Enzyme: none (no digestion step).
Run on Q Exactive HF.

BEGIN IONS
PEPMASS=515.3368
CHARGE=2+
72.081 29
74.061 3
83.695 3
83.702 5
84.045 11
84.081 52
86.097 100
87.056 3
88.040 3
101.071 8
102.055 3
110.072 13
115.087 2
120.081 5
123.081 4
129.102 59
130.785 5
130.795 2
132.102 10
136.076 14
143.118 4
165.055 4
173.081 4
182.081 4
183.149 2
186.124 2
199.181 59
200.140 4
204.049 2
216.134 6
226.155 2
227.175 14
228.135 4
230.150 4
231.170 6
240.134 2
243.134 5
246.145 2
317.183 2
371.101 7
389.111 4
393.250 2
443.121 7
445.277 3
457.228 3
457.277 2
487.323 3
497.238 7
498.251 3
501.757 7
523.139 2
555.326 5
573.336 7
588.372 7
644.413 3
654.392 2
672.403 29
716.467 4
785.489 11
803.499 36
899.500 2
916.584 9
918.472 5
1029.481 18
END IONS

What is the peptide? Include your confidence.
IISKTKQVI
ID confidence: confident, 99%

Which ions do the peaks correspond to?
72.081 is imm. V, 74.061 is imm. T, 84.045 is imm. Q-NH3, 84.081 is imm. K-NH3, 86.097 is imm. L/I, 101.071 is imm. Q, 132.102 is y1+, 199.181 is a2+, 200.140 is int. QV-CO, 216.134 is int. SK, 227.175 is b2+, 228.135 is int. QV, 230.150 is int. KT, 231.170 is y2+, 317.183 is int. SKT, 393.250 is y7-H2O++, 445.277 is int. SKTK, 457.277 is int. TKQV, 487.323 is y4+, 588.372 is y5+, 716.467 is y6+, 785.489 is y7-H2O+, 803.499 is y7+, 916.584 is y8+

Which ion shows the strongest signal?
Peak m/z 86.097 -> imm. L/I: the immonium ion of leucine or isoleucine.